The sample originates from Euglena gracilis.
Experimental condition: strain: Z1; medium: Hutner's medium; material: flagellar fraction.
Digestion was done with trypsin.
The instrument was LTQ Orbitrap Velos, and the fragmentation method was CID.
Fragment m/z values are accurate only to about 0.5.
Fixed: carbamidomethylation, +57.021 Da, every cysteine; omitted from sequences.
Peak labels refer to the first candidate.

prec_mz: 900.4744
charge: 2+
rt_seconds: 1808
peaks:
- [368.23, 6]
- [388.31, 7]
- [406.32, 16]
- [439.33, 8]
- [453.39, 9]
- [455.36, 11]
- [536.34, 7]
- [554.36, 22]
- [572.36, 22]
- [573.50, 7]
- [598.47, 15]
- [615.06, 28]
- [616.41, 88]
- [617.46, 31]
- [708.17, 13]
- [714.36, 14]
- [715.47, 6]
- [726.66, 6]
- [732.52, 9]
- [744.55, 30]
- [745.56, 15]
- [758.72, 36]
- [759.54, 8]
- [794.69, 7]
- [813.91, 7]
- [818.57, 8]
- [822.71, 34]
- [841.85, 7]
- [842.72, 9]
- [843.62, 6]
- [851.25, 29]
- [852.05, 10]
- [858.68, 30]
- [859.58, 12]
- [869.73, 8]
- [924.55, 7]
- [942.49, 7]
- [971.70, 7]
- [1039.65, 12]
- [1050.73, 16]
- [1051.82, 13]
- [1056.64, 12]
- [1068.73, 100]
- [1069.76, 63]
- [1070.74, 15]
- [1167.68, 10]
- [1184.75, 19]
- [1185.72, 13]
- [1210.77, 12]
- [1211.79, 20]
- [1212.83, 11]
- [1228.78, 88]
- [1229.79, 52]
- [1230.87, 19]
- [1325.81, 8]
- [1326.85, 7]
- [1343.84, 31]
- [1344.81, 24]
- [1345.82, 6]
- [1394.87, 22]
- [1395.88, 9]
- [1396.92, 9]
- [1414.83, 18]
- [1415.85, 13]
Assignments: 368.23 (b5-H2O), 388.31 (y4-H2O), 406.32 (y4), 439.33 (b6-H2O), 554.36 (b7-H2O), 572.36 (b7), 573.50 (b7 isotope), 598.47 (y6-H2O), 615.06 (y11 2+), 616.41 (y6), 617.46 (y6 isotope), 708.17 (y13 2+), 714.36 (b8-H2O), 715.47 (b8-H2O isotope), 732.52 (b8), 744.55 (y7), 745.56 (y7 isotope), 758.72 (y14 2+), 822.71 (y16 2+), 851.25 (y17 2+), 858.68 (y8), 859.58 (y8 isotope), 924.55 (b10-H2O), 942.49 (b10), 971.70 (y9), 1050.73 (y10-H2O), 1051.82 (y10-H2O isotope), 1056.64 (b11), 1068.73 (y10), 1069.76 (y10 isotope), 1167.68 (b12-NH3), 1184.75 (b12), 1185.72 (b12 isotope), 1210.77 (y11-H2O), 1228.78 (y11), 1229.79 (y11 isotope), 1325.81 (y12-H2O), 1343.84 (y12), 1344.81 (y12 isotope), 1394.87 (b14), 1395.88 (b14 isotope), 1414.83 (y13), 1415.85 (y13 isotope)
Rank 1: VGGATADCPLNKPIGTTK (almost certain, 99%)
Formula: C76H130N22O26S
Mass error: +5.3 ppm
Share of listed intensity explained: 83%
Cleavages seen: 12 of 17
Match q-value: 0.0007
Protein match: SPRY domain-containing SOCS box protein (S5RAK9)
Position in protein: 73-90
Precursor neutral mass: 1798.934 Da
Order not fixed by the main ion series: G3-A4, P13-I14, G15-K18